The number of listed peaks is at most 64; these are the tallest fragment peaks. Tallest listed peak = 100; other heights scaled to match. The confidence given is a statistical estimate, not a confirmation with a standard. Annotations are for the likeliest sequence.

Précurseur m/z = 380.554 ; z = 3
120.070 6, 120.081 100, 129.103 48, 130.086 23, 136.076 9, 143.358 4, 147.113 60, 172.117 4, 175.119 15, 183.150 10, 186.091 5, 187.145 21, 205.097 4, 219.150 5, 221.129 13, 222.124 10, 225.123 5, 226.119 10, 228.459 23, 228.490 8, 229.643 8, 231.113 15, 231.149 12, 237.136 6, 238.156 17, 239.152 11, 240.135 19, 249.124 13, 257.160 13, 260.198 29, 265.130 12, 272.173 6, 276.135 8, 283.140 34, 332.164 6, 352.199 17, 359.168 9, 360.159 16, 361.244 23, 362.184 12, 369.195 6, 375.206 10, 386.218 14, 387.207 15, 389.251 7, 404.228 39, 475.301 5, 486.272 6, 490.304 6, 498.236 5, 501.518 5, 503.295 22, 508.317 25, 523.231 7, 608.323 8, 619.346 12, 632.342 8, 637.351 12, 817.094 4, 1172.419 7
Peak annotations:
- b2-H2O^2, 120.081
- y1-H2O, 129.103
- y1-NH3, 130.086
- y1, 147.113
- y3-H2O^2, 172.117
- int. FT-CO, 221.129
- int. FT-H2O, 231.113
- b2-H2O, 239.152
- b2-NH3, 240.135
- int. FT, 249.124
- b2, 257.160
- y2, 260.198
- int. QF, 276.135
- y3, 361.244
- b3-H2O, 386.218
- b3-NH3, 387.207
- b3, 404.228
- a4, 475.301
- b4-NH3, 486.272
- y4-H2O, 490.304
- b4, 503.295
- y4, 508.317
- y5-H2O, 619.346
- b5, 632.342
- y5, 637.351
Candidate peptides:
  KQFVEFTIK - very strong
Elemental formula: C55H86N12O14 | Theoretical neutral mass: 1138.6386 Da | Stretches of unproven order: K1-Q2

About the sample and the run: The sample was obtained from Homo sapiens. Peptides were generated by digestion with trypsin. Acquisition details: instrument Orbitrap Exploris 480, fragmentation HCD.